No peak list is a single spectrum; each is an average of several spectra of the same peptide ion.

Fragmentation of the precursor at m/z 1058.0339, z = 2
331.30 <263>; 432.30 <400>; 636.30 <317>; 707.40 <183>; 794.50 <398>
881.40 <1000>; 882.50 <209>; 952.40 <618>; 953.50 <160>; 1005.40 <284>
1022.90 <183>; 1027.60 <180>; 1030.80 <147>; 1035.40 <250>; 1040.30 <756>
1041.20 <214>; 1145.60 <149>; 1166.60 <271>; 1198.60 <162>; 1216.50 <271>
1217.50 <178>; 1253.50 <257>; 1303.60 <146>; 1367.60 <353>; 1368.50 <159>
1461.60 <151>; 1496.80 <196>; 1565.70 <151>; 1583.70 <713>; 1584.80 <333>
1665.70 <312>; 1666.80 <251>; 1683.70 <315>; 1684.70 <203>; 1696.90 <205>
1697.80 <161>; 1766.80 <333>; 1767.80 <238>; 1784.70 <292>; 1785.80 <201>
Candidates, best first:
* FGTIISENSLTASSAGFTPSK 99%
Mods: none
Chemical formula: C93H147N23O33
Explained intensity: 79%
Source protein: Nucleoporin nup40 (nup40, O13838)
Order taken from the database: F1-I4, L10-T11, G16-F17, P19-K21
What each peak is:
* 331.30 = y3
* 432.30 = y4
* 636.30 = y6
* 707.40 = y7
* 794.50 = y8
* 881.40 = y9
* 882.50 = y9 iso1
* 952.40 = y10
* 953.50 = y10 iso1
* 1035.40 = y11-H2O
* 1145.60 = b11-H2O
* 1166.60 = y12
* 1216.50 = b12-H2O
* 1217.50 = b12-H2O iso1
* 1253.50 = y13
* 1303.60 = b13-H2O
* 1367.60 = y14
* 1368.50 = y14 iso1
* 1461.60 = b15-H2O
* 1496.80 = y15
* 1565.70 = y16-H2O
* 1583.70 = y16
* 1584.80 = y16 iso1
* 1665.70 = b17-H2O
* 1683.70 = b17
* 1684.70 = b17 iso1
* 1696.90 = y17
* 1697.80 = y17 iso1
* 1766.80 = b18-H2O
* 1784.70 = b18
* 1785.80 = b18 iso1

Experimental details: The sample under study is from Schizosaccharomyces pombe. Fragmentation type: CID. Fragment masses are of low resolution, good to about 0.5 m/z.